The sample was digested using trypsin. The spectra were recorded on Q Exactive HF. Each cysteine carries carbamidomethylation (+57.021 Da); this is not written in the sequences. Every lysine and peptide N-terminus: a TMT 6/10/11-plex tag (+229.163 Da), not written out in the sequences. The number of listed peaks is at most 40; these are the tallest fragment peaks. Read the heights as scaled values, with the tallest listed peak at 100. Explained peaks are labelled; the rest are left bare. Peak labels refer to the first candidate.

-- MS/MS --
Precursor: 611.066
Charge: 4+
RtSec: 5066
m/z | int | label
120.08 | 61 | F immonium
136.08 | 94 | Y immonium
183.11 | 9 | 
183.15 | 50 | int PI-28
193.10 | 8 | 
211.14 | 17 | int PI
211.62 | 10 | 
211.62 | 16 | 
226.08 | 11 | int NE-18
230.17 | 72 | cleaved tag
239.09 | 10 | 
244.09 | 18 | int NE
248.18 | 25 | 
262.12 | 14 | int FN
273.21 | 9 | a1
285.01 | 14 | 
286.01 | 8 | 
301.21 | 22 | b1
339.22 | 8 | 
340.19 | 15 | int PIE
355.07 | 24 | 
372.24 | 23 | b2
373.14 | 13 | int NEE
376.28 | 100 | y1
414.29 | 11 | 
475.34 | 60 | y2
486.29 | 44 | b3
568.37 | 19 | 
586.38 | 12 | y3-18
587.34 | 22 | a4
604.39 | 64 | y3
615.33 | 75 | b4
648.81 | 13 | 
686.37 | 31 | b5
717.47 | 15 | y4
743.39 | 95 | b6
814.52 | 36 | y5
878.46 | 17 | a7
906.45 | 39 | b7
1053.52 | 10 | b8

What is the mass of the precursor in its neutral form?
2440.235 Da, i.e. (m/z − 1.00728) × 4.

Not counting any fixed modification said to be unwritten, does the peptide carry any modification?
Negative.

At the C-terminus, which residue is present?
Lysine, symbol K.

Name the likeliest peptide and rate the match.
AANEAGYFNEEMAPIEVK
Conf.: confident, 99%